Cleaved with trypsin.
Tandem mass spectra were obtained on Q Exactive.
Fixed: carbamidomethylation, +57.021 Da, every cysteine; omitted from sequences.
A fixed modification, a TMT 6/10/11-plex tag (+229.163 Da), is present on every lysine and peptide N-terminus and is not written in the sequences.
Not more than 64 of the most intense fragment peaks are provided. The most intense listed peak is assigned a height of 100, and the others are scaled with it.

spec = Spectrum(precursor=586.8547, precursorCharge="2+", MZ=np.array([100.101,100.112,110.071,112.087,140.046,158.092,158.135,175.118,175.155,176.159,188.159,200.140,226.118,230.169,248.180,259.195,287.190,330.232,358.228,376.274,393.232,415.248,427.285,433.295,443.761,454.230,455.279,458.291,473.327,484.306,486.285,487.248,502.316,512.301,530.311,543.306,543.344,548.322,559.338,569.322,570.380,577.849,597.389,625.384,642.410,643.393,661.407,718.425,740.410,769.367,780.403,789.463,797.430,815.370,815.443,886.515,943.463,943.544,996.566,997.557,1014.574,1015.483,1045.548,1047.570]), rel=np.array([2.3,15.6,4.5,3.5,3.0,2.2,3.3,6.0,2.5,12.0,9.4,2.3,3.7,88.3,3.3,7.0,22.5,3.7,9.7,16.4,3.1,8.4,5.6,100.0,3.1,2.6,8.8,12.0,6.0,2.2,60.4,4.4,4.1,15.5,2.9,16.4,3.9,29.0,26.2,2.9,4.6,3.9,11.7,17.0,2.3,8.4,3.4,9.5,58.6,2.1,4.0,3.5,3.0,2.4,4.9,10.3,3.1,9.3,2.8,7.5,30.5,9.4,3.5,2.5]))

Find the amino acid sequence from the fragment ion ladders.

The precursor's neutral mass is 1171.695 Da, given m/z 586.8547 and charge 2+.

y ladder as read from the C-terminus, with water plus a proton (19.018) as the base:
y1 376.274: +357.256 = K(+229.16)
y2 433.295: +57.021 = G
y3 548.322: +115.027 = D
y4 661.407: +113.085 = L/I
y5 718.425: +57.018 = G
y6 789.463: +71.038 = A
y7 886.515: +97.052 = P
Mass difference, last y ion to MH+: 286.19 = G with the terminal +229.16

b ladder (N-terminus first), start = proton (1.007):
b1 287.190: +286.183 = G with the terminal +229.16
b3 455.279: +168.089 = a gap that could be A + P
b4 512.301: +57.022 = G
b5 625.384: +113.083 = L/I
b6 740.410: +115.026 = D
b7 797.430: +57.020 = G
From the final b ion to the full peptide (MH+, water subtracted): 357.26 = K(+229.16)

We match the spectrum to GPAGLDGK, calculated mass 1171.697 Da. The masses do not tell L from I, so that choice is not read from the ladders.

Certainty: 0.99
Fragment ions: 226.118 internal-PAG, 230.169 whole tag, 259.195 a1+, 287.190 b1+, 376.274 y1+, 427.285 a3+, 433.295 y2+, 443.761 y7++, 454.230 internal-PAGLD, 455.279 b3+, 484.306 a4+, 512.301 b4+, 530.311 y3-H2O+, 548.322 y3+, 577.849 precursor-H2O++, 597.389 a5+, 625.384 b5+, 643.393 y4-H2O+, 661.407 y4+, 718.425 y5+, 740.410 b6+, 789.463 y6+, 797.430 b7+, 886.515 y7+